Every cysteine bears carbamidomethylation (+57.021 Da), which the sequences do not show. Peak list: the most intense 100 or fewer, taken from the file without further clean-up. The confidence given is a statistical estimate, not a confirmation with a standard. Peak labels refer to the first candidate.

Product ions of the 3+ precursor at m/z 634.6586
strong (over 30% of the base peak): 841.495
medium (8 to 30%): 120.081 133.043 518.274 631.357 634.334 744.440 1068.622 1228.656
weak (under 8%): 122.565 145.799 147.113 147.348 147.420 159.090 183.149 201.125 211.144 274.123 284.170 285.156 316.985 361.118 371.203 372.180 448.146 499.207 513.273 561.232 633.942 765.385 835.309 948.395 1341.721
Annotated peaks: [(147.113, "y1"), (284.170, "y2"), (371.203, "y3"), (518.274, "y4"), (631.357, "y5"), (744.440, "y6"), (841.495, "y7"), (1068.622, "y10"), (1228.656, "y11"), (1341.721, "y12"), (201.125, "b2"), (561.232, "b5"), (948.395, "b9"), (183.149, "int. LP-CO"), (211.144, "int. LP"), (274.123, "int. LC"), (361.118, "int. CAE"), (120.081, "imm F"), (133.043, "imm C(cam)")]
Proposed peptides:
1. LSCAELCGGLPLLFSHK: confident, 99%
Formula: C84H136N22O24S2 | Precursor mass error: +0.0 ppm | Intensity explained: 78% | Bonds covered: 12 of 16 | Protein's organism: Trichoplusia ni | Order taken from the database: L1-S2, C3-E5

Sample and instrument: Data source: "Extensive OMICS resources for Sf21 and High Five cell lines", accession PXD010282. Species in the dataset: Spodoptera frugiperda and Trichoplusia ni. The sample: strain: High Five; material: cells; extract: tryptic peptides, high pH reversed-phase prefractionated; method: MaxQuant Andromeda peak list, HCD FTMS. The protein sample was treated with trypsin for digestion. Charge deconvolution was applied to those fragments whose charge was readable.